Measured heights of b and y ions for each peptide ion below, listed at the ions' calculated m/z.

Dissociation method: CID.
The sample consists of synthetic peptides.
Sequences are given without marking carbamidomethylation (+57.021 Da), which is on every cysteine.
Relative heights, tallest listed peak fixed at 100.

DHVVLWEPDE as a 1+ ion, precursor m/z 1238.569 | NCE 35
879.436(100) b7
750.393(41) b6
564.314(21) b5
451.230(9) b4
1091.516(8) b9
1123.542(4) y9
352.162(3) b3
788.346(3) y6
887.415(3) y7
976.489(2) b8
360.140(1) y3
675.262(1) y5

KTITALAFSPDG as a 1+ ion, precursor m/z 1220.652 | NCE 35
933.540(100) b9
846.508(48) b8
1145.620(21) b11
699.440(17) b7
628.403(10) b6
1030.593(3) b10
515.319(2) b5
706.341(2) y7

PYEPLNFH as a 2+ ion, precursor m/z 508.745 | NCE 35
627.325(100) y5
390.166(64) b3
756.367(45) y6
261.123(40) b2
919.431(10) y7
861.414(9) b7
303.145(6) y2
417.188(6) y3
156.077(5) y1
714.346(5) b6
487.219(2) b4
530.272(2) y4
600.303(2) b5
460.219(1) y7(2+)

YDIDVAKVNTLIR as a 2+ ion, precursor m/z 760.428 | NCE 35
621.382(100) y11(2+)
715.446(81) y6
914.578(77) y8
843.541(48) y7
616.378(32) y5
507.209(25) b4
1013.647(23) y9
564.840(20) y10(2+)
1128.674(15) y10
904.477(12) b8
678.896(11) y12(2+)
677.314(9) b6
606.277(8) b5
279.098(7) b2
457.793(6) y8(2+)
502.335(6) y4
422.274(4) y7(2+)
560.288(4) b10(2+)
392.182(3) b3
401.287(3) y3
673.372(3) b12(2+)
805.409(3) b7
1018.520(3) b9
1119.568(3) b10
1345.736(3) b12
1232.652(2) b11
1241.758(2) y11
288.203(1) y2

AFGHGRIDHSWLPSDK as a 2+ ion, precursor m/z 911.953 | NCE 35
838.900(100) b15(2+)
1377.681(93) b12
854.427(78) b8
446.225(46) y4
969.479(46) y8
689.344(27) b12(2+)
1264.597(20) b11
802.900(19) y14(2+)
991.486(13) b9
559.309(11) y5
832.420(11) y7
876.434(10) y15(2+)
705.860(8) y12(2+)
632.802(7) b11(2+)
739.400(7) b7
745.388(7) y6
1078.518(6) b10
413.193(5) b4
626.316(4) b6
781.387(4) b14(2+)
349.172(3) y3
539.763(3) b10(2+)
542.757(3) y9(2+)
737.871(3) b13(2+)
1084.506(3) y9
1410.712(3) y12
496.246(2) b9(2+)
677.349(2) y11(2+)
774.389(2) y13(2+)
1197.590(2) y10
470.215(1) b5
599.299(1) y10(2+)
1676.793(1) b15

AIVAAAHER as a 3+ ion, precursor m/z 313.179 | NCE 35
377.204(100) y7(2+)
185.128(10) b2
327.670(5) y6(2+)
304.162(3) y2
382.208(2) b8(2+)
284.197(1) b3
433.746(1) y8(2+)

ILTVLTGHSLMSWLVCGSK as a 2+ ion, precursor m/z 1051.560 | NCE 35
1461.698(100) y13
1267.617(89) y11
1562.745(74) y14
938.476(72) y17(2+)
936.461(52) y8
1166.660(49) b11
1651.924(45) b15
1067.501(44) y9
451.197(42) y4
1404.676(42) y12
1552.856(40) b14
922.536(37) b9
550.265(36) y5
835.504(32) b8
1675.829(29) y15
849.429(27) y7
995.018(23) y18(2+)
1180.585(23) y10
663.349(22) y6
838.418(21) y15(2+)
1439.771(19) b13
978.508(18) b18(2+)
1035.620(17) b10
781.876(13) y14(2+)
427.292(11) b4
641.423(10) b6
1811.955(10) b16
731.352(7) y13(2+)
540.376(6) b5
1253.692(6) b12
590.796(5) y10(2+)
698.445(4) b7
518.313(3) b10(2+)
627.350(3) b12(2+)
906.481(3) b16(2+)
934.992(3) b17(2+)
1868.976(3) b17
461.771(2) b9(2+)
776.931(2) b14(2+)
826.466(2) b15(2+)
1774.898(2) y16
1956.008(2) b18
702.842(1) y12(2+)

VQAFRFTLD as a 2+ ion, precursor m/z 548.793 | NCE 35
869.452(100) y7
482.274(48) b8(2+)
228.134(23) b2
850.457(20) b7
798.414(19) y6
247.129(9) y2
651.346(9) y5
602.341(8) b5
299.171(7) b3
425.732(7) b7(2+)
499.259(7) y8(2+)
749.409(7) b6
495.245(6) y4
963.541(4) b8
399.711(3) y6(2+)
446.240(3) b4
348.177(1) y3
375.208(1) b6(2+)
435.229(1) y7(2+)
997.510(1) y8

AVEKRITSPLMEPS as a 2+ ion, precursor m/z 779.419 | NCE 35
678.371(100) b12(2+)
1355.735(35) b12
1226.693(17) b11
673.323(15) y6
726.898(13) b13(2+)
613.850(12) b11(2+)
584.352(10) b5
885.515(9) b8
1095.652(9) b10
798.483(8) b7
629.845(6) y11(2+)
760.355(5) y7
576.270(4) y5
697.436(4) b6
548.330(3) b10(2+)
694.366(3) y12(2+)
1130.587(3) y10
743.900(2) y13(2+)
332.145(1) y3
463.186(1) y4